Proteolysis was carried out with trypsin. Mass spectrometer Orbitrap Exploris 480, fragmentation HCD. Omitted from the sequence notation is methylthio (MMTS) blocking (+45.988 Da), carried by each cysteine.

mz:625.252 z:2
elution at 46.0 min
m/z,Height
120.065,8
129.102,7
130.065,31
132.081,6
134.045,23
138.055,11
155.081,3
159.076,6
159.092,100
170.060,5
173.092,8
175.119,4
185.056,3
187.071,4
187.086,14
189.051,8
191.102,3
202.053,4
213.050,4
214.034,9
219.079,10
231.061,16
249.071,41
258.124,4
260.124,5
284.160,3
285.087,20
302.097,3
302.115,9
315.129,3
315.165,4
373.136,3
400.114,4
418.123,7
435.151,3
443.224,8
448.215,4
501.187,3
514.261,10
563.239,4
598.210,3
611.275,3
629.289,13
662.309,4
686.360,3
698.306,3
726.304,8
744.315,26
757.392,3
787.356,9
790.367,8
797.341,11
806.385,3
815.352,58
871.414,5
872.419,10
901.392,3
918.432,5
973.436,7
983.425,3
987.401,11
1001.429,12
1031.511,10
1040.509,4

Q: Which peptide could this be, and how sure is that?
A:
1. KGEGAADDAWDD | almost certain, 99%

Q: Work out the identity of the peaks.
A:
- y_1, 134.045
- int(GE-CO), 159.076
- Imm-W, 159.092
- int(GE), 187.071
- y_2-H2O, 231.061
- y_2, 249.071
- int(AW), 258.124
- int(ADD), 302.097
- int(WD), 302.115
- int(GEGA), 315.129
- b_3, 315.165
- int(AADD), 373.136
- y_3, 435.151
- b_5, 443.224
- b_6, 514.261
- b_7-H2O, 611.275
- b_7, 629.289
- b_8-H2O, 726.304
- b_8, 744.315
- a_9, 787.356
- b_9-H2O, 797.341
- b_9, 815.352
- a_10, 973.436
- b_10-H2O, 983.425
- b_10, 1001.429

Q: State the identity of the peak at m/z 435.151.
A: The peak at m/z 435.151 comes from y_3, that is, the last 3 residues (WDD), charge 1+.

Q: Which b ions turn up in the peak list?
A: b3, b5, b6, b7, b8, b9 and b10.

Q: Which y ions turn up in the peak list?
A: y1, y2 and y3.